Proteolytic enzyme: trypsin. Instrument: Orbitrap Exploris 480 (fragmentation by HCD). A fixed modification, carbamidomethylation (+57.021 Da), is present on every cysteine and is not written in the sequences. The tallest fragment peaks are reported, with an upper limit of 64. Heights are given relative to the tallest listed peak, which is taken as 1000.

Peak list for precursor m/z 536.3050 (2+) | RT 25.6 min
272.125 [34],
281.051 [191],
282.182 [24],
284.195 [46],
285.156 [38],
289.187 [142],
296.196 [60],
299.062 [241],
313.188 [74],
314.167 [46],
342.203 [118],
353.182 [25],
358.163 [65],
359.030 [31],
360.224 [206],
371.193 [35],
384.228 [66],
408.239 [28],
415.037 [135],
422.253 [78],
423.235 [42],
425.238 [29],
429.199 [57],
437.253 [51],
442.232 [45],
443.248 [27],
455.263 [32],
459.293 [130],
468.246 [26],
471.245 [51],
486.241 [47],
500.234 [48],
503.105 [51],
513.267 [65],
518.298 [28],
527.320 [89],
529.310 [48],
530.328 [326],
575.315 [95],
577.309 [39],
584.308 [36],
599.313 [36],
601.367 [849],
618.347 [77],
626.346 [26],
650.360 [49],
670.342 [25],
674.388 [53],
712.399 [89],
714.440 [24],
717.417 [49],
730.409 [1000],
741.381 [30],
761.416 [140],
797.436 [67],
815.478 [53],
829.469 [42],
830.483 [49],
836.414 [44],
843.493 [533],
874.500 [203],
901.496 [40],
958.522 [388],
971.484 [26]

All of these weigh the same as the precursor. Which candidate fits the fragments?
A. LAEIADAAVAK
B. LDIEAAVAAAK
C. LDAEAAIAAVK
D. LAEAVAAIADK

Option B. Tally of matched b and y ions: 3 for A, 11 for B, 5 for C and 3 for D.

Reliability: almost certain, 99%
Marked peaks: y8 730.41, y7 601.37, y9 843.49, y10 958.52, y6 530.33, y4 360.22, y3 289.19, y5 459.29, b3 342.20, y9 2+ 422.25, internal AAVA 313.19, internal DIE 358.16, internal DIEA 429.20, b4 471.25, internal EAAV 371.19, internal EAA 272.13, a4 443.25